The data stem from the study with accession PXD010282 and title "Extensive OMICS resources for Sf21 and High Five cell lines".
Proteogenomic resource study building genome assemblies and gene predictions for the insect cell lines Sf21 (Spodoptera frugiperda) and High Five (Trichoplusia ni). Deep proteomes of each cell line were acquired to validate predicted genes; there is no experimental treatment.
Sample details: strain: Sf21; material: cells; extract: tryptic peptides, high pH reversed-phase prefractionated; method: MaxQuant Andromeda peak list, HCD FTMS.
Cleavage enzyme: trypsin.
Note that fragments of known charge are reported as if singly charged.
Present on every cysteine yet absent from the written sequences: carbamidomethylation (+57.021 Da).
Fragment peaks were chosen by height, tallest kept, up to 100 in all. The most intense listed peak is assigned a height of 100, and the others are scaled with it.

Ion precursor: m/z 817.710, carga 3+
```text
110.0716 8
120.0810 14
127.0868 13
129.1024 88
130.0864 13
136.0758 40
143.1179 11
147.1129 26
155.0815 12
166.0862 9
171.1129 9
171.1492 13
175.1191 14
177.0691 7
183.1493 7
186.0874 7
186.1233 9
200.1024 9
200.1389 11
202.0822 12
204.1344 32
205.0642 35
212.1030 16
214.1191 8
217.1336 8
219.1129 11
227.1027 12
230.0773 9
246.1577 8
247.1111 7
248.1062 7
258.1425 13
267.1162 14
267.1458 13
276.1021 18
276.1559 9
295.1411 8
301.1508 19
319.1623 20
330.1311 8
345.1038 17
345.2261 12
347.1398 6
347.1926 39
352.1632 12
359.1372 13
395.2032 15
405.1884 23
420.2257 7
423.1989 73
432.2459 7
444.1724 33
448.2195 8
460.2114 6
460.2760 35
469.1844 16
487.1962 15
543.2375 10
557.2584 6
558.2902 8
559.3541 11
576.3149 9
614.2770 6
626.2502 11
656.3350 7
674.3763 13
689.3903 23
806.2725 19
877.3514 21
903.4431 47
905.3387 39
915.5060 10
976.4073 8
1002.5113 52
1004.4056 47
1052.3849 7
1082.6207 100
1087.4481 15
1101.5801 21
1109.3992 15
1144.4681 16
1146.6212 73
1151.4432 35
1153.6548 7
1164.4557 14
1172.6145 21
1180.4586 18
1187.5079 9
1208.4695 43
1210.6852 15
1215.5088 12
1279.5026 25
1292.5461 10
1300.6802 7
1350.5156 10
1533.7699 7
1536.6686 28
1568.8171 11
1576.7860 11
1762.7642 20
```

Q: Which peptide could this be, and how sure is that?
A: YMN(+0.98)GHSDVVM(+15.99)GAAVVNDDVIAEK (highly likely, 90%)

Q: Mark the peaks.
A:
  110.0716 imm(H)
  129.1024 y1-H2O
  130.0864 y1-NH3
  136.0758 imm(Y)
  147.1129 y1
  200.1024 int. GAA
  258.1425 y2-H2O
  267.1162 a2
  276.1021 int. M(+15.99)GA
  276.1559 y2
  330.1311 int. DDV
  345.1038 int. NDD
  347.1398 int. M(+15.99)GAA
  347.1926 y3
  395.2032 y7^2
  444.1724 b8-H2O^2
  460.2760 y4
  674.3763 y6
  806.2725 b7
  877.3514 a8
  903.4431 y8
  905.3387 b8
  1002.5113 y9
  1004.4056 b9
  1087.4481 b10-CH4SO
  1101.5801 y10
  1144.4681 b11-CH4SO
  1151.4432 b10
  1172.6145 y11
  1208.4695 b11
  1215.5088 b12-CH4SO
  1279.5026 b12
  1300.6802 y13

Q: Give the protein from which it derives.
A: cystathionine gamma-lyase (LOC118272150, A0A2H1VG61, Spodoptera frugiperda), residues 208 to 230.

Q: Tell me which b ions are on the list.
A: b7, b8, b9, b10, b11 and b12.

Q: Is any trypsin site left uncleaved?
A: No missed cleavages.

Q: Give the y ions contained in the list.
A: y1, y2, y3, y4, y6, y7, y8, y9, y10, y11 and y13.